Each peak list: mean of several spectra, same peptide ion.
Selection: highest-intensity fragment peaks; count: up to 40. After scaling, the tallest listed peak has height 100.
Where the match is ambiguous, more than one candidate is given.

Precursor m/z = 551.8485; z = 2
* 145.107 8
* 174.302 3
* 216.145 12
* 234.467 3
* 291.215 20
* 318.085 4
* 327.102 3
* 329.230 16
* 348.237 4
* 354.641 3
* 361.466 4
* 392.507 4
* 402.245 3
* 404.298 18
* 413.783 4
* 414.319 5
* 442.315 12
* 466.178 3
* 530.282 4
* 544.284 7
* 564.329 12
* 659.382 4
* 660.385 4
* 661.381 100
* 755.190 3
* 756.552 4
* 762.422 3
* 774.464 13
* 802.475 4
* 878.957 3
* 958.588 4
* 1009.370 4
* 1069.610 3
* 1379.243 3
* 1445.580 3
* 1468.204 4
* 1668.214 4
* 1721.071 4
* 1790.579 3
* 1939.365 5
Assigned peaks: {"tag ion": 145.107, "b1": 216.145, "y1": 291.215, "b2": 329.230, "y2": 404.298, "a3": 414.319, "b3": 442.315, "y3": 564.329, "y4": 661.381, "y5": 774.464}
Proposed peptide: [iTRAQ4plex]-AIIPC[Carbamidomethyl]IK[iTRAQ4plex] [almost certain]
Modified residues: an iTRAQ 4-plex tag on the N-terminus, carbamidomethylation on C5 and an iTRAQ 4-plex tag on K7 | Molecular formula: C45[13C]6H91N11[15N]2O11S | Bonds covered: 6 of 6

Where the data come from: This sample is of Plasmodium falciparum origin. Tandem mass spectra were obtained by HCD.